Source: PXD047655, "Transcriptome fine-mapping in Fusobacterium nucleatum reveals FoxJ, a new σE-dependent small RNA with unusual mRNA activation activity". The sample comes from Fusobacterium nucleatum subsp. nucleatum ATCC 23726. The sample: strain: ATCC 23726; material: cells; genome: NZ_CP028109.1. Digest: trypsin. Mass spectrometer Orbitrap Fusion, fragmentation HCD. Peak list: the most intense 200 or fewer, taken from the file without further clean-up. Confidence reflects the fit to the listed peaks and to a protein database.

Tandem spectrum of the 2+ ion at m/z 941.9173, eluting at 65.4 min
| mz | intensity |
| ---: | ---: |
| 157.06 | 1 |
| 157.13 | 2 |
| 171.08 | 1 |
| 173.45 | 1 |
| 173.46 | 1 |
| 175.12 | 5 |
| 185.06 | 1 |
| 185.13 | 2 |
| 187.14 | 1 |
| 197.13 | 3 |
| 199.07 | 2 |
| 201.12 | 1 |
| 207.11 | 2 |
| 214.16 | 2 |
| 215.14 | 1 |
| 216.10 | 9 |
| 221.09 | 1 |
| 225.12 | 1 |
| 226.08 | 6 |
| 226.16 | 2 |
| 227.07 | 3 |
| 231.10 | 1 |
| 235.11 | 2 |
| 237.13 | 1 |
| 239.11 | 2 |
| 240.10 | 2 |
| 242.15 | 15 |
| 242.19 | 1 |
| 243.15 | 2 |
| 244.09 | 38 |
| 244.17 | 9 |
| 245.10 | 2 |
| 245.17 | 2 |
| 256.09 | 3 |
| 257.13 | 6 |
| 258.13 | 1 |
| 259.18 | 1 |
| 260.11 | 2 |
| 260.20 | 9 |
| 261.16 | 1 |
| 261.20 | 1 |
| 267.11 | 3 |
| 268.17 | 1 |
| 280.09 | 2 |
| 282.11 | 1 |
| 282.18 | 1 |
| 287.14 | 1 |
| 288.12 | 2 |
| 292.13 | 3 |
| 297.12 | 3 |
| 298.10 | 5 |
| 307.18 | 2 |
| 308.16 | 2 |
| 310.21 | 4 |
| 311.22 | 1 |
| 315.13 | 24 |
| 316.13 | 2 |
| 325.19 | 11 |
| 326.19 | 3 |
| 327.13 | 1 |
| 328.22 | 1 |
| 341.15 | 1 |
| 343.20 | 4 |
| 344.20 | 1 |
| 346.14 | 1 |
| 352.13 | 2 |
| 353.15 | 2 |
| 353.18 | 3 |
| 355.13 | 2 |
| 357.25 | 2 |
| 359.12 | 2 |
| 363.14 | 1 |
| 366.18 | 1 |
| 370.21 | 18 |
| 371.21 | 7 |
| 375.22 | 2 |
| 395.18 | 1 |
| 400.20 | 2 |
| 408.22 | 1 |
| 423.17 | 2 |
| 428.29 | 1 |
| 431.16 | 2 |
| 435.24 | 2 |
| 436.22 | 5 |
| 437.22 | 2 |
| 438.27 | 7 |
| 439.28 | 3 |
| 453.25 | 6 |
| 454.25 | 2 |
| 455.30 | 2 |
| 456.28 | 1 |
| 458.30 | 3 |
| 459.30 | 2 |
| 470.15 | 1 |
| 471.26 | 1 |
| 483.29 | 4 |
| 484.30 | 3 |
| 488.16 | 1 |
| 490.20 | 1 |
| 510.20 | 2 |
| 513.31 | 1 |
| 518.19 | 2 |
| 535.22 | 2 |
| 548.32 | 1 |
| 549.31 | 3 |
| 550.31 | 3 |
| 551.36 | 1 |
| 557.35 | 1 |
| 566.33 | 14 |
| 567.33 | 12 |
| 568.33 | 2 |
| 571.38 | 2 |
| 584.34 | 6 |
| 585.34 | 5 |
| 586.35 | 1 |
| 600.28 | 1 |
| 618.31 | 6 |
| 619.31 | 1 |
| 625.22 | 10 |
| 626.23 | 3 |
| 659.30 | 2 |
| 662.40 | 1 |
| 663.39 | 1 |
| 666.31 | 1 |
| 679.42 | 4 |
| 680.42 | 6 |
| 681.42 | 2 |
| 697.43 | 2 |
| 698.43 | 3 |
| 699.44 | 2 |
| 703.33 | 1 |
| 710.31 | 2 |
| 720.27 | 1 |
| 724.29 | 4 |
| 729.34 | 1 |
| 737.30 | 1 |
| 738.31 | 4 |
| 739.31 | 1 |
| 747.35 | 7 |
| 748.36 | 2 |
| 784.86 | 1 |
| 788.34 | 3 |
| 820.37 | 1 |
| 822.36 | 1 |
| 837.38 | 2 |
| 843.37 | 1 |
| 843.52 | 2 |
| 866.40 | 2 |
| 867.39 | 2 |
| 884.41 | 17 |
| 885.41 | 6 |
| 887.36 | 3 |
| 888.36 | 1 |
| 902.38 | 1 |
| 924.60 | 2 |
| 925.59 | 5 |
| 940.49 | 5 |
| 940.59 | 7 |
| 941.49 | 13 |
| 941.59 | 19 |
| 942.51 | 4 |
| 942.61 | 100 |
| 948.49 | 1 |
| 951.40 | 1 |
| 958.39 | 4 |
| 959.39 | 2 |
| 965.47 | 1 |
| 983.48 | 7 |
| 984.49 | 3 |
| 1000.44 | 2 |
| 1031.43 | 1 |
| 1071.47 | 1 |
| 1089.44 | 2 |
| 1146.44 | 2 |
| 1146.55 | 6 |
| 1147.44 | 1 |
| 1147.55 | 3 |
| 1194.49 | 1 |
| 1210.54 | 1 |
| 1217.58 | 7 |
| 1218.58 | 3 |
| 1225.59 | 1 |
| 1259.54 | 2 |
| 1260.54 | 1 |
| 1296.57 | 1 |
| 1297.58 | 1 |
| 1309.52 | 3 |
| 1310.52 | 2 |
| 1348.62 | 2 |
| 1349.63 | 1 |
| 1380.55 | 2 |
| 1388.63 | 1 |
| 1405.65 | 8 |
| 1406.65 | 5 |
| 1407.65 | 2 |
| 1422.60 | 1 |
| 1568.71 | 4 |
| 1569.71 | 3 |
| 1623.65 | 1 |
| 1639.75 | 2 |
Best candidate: NEAYGMAYVHENEDIK, high, 99%
Modifications: none
Chemical formula: C81H119N21O29S
Matched intensity: 31%
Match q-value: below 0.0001
Taxon: Fusobacterium nucleatum
Measured neutral mass: 1881.820 Da
Residues whose order the peaks leave open: N1-E2, N12-E13, I15-K16
Fragment matches: a2 = 216.10, b2-H2O = 226.08, b2-NH3 = 227.07, y2-H2O = 242.19, b2 = 244.09, b2+i = 245.10, int(GMA) = 260.11, y2 = 260.20, y2+i = 261.20, a3 = 287.14, int(AYG) = 292.13, b3-H2O = 297.12, b3-NH3 = 298.10, b3 = 315.13, b3+i = 316.13, int(YGM) = 352.13, int(NED) = 359.12, int(VHE) = 366.18, y3 = 375.22, int(YVH) = 400.20, int(AYGM) = 423.17, int(ENED) = 488.16, int(HENE) = 510.20, b5-NH3 = 518.19, b5 = 535.22, y5 = 618.31, y5+i = 619.31, y12²⁺ = 703.33, b7-NH3 = 720.27, y6-H2O = 729.34, b7 = 737.30, y6 = 747.35, y6+i = 748.36, y13²⁺ = 784.86, y14²⁺ = 820.37, y7-H2O = 866.40, y7-NH3 = 867.39, y7 = 884.41, y7+i = 885.41, y8-H2O = 965.47, y8 = 983.48, y8+i = 984.49, y9 = 1146.55, y9+i = 1147.55, y10 = 1217.58, y10+i = 1218.58, y11 = 1348.62, y11+i = 1349.63, y12-NH3 = 1388.63, y12 = 1405.65, y12+i = 1406.65, y12+2i = 1407.65, y13 = 1568.71, y13+i = 1569.71, b14 = 1623.65, y14 = 1639.75